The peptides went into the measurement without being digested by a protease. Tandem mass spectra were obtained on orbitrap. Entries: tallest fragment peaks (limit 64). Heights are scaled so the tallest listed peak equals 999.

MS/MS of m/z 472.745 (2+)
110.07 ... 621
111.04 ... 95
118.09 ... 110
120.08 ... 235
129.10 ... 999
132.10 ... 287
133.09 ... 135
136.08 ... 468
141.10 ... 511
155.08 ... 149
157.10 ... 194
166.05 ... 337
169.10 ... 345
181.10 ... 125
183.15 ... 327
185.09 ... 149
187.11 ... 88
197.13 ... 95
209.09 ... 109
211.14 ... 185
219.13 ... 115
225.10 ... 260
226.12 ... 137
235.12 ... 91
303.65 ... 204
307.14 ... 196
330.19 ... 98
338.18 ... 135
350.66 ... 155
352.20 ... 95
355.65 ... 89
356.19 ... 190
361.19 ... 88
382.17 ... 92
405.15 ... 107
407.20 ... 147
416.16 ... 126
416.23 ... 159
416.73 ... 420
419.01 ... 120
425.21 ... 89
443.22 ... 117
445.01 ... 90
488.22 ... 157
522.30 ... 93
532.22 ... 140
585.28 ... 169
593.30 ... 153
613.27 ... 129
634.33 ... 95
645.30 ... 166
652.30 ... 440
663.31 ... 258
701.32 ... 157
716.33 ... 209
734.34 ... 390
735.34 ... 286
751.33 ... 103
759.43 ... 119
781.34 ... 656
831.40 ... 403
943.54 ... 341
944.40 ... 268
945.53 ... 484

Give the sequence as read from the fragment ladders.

In neutral form, the 2+ precursor at m/z 472.745 has a mass of 943.475 Da.

The y ladder begins at 19.018 (water plus a proton) and is read from the C-terminus:
y1 132.10: +113.08 = L/I
y2 219.13: +87.03 = S
y3 356.19: +137.06 = H
y4 443.22: +87.03 = S
y6 663.31: +220.09 = tentatively G + Y, order unknown
y7 734.34: +71.03 = A
y8 831.40: +97.06 = P
Gap from the last y ion to MH+: 113.08 = L/I

So far the sequence reads LPA[220.09 Da]SHSL, with masses in place of the unread parts. Mass does not tell L from I, so L stands for either.

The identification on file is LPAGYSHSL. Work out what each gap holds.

Gap 220.09 -> GY (220.085)
Calculated mass 943.476 Da; observed 943.475 Da.

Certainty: 99%
Labelled peaks: 110.07 [imm H], 136.08 [imm Y], 831.40 [y8], 734.34 [y7], 183.15 [a2], 132.10 [y1], 663.31 [y6], 716.33 [y7-H2O], 303.65 [y5++], 356.19 [y3], 211.14 [b2], 645.30 [y6-H2O], 407.20 [b8++], 226.12 [internal PAG], 338.18 [y3-H2O], 613.27 [internal PAGYSH], 443.22 [y4], 219.13 [y2], 425.21 [y4-H2O]